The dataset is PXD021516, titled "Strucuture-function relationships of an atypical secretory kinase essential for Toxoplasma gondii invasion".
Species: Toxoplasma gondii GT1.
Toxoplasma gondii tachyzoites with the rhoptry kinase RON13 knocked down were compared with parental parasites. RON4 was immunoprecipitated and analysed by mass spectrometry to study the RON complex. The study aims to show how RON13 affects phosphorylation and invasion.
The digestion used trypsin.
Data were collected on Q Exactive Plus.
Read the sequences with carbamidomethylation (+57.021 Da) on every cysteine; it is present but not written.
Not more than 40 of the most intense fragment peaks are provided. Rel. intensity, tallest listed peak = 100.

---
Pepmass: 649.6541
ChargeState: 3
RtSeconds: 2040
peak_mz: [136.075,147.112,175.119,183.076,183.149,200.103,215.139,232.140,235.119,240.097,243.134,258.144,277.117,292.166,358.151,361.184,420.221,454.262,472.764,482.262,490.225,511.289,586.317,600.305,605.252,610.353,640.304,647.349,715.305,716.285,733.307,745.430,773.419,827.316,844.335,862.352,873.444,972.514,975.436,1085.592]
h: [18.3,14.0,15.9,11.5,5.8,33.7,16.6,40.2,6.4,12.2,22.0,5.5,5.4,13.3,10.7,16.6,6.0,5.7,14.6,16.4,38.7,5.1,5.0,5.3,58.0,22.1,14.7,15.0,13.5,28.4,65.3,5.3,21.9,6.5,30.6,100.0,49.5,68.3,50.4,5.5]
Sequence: AQYKPIDGVIEQDEEGR, probability 99%
Mods: none; Chemical formula: C83H131N23O31; Monoisotopic mass: 1945.9381 Da; Precursor error: +1.2 ppm; Neutral mass: 1945.940 Da
Explained peaks:
ion	m/z
y(1)+	175.119
y(2)+	232.140
y(3)+	361.184
y(4)+	490.225
y(5)+	605.252
y(6)+	733.307
y(7)+	862.352
y(8)+	975.436
b(2)+	200.103
b(8)+	873.444
b(9)+	972.514
b(10)+	1085.592
y(6)-H2O+	715.305
y(6)-NH3+	716.285
y(6)-H2O++	358.151
y(7)-H2O+	844.335
b(2)-NH3+	183.076
int(IE-CO)	215.139
int(IE)	243.134
int(YK)	292.166
int(QYK)	420.221
int(KPID)	454.262
int(PIDGV)	482.262
immonium Y	136.075